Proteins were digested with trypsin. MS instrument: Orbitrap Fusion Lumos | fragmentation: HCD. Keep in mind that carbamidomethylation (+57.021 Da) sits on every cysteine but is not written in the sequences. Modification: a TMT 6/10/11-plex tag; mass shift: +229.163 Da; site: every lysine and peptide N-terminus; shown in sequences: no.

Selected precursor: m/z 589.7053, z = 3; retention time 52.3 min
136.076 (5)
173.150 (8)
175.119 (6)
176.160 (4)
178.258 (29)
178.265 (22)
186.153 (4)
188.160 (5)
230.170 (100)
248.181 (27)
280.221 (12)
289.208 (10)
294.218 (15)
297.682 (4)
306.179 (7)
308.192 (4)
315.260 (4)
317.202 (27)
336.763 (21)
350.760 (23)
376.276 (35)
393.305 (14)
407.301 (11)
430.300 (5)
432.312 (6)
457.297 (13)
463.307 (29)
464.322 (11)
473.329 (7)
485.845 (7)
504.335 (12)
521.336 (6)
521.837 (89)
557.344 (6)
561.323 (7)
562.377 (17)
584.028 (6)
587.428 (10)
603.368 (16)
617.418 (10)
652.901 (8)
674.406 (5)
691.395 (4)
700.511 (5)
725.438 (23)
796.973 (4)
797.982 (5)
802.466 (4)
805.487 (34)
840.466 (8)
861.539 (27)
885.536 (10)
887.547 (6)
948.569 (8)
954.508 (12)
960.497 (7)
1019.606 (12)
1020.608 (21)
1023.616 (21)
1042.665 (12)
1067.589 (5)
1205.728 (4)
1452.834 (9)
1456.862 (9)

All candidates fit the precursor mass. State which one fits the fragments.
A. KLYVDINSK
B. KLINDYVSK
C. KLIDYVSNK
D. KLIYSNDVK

The answer is B, KLINDYVSK. The number of matched b and y ions is 8 for A, 18 for B, 8 for C and 8 for D.

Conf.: 99%
Interpreted peaks:
230.170 → intact tag
521.837 → b5++
376.276 → y1
463.307 → y2
350.760 → b2++
725.438 → y4
562.377 → y3
603.368 → b6++
294.218 → b1++
954.508 → y6
1042.665 → b5
407.301 → b3++
464.322 → b4++
587.428 → b1
652.901 → b7++
840.466 → y5
584.028 → precursor-NH3+++
700.511 → b2
1067.589 → y7
136.076 → imm Y
1205.728 → b6